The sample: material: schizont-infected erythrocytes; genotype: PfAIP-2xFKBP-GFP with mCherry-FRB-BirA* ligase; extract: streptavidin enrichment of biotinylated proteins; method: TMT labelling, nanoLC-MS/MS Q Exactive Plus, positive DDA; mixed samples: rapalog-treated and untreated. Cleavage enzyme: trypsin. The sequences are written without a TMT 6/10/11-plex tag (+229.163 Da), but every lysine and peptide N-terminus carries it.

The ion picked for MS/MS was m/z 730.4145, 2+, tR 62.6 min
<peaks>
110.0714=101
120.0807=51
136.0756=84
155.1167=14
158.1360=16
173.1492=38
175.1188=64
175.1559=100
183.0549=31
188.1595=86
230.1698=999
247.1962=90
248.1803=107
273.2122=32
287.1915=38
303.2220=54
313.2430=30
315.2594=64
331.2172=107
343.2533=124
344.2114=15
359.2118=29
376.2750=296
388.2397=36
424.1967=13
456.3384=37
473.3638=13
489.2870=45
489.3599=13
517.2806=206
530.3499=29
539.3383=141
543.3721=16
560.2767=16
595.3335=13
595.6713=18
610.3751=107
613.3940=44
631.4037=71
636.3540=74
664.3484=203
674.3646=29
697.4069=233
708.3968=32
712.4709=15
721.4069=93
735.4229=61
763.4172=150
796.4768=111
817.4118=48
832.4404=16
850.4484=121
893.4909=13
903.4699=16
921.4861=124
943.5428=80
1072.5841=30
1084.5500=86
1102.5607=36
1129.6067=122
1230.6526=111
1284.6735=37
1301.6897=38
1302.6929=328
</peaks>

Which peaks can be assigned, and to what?
376.2750 = y1 +K; 539.3383 = y2 +Y; 610.3751 = y3 +A; 697.4069 = y4 +S; 796.4768 = y5 +V; 943.5428 = y6 +F; 1072.5841 = y7 +E; 1129.6067 = y8 +G; 331.2172 = b1 +T; 388.2397 = b2 +G; 517.2806 = b3 +E; 664.3484 = b4 +F; 763.4172 = b5 +V; 850.4484 = b6 +S; 921.4861 = b7 +A; 1084.5500 = b8 +Y; 832.4404 = b6-H2O; 903.4699 = b7-H2O; 303.2220 = a1; 489.2870 = a3; 636.3540 = a4; 735.4229 = a5; 893.4909 = a7; 721.4069 = p-H2O(2+); 120.0807 = F immonium; 136.0756 = Y immonium; 230.1698 = cleaved tag

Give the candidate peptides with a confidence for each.
#1 TGEFVSAYK [99%]

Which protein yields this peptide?
Protein phosphatase, putative (PF3D7_1127000, Q8II93), residues 228 to 236.

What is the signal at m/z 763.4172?
mz=763.4172; ion=b5; description=the first 5 residues (TGEFV), charge 1+

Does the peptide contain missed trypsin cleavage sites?
No, none.